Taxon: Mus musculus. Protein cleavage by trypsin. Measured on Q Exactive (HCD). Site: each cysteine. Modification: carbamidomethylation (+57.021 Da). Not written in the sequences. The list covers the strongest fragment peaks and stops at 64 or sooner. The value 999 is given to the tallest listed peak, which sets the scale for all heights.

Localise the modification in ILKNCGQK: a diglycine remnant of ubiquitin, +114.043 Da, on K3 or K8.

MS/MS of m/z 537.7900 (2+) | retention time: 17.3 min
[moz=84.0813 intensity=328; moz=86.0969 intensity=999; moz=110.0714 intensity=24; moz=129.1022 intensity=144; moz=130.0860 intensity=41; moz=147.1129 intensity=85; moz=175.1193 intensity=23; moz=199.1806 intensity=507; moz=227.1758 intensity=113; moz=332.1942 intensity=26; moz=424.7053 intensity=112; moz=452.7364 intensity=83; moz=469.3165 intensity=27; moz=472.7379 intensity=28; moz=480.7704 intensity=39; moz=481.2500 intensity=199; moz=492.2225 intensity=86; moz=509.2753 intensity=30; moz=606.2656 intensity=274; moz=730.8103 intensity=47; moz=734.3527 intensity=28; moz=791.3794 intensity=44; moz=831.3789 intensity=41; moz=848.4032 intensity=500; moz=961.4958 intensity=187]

The residue carrying it is K3: ILK(+114.04)NCGQK. Compatible with y1 at 147.1129, y3 at 332.1942 and y4 at 492.2225: K3. Not compatible: K8.

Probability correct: 0.99
Peak identities:
mz,ion
86.0969,L/I immonium
199.1806,a2
848.4032,y6
84.0813,K-NH3 immonium
606.2656,y5
481.2500,y7++
961.4958,y7
129.1022,y1-H2O
227.1758,b2
424.7053,y6++
492.2225,y4
147.1129,y1
130.0860,y1-NH3
831.3789,y6-NH3
472.7379,y7-NH3++
469.3165,b3
332.1942,y3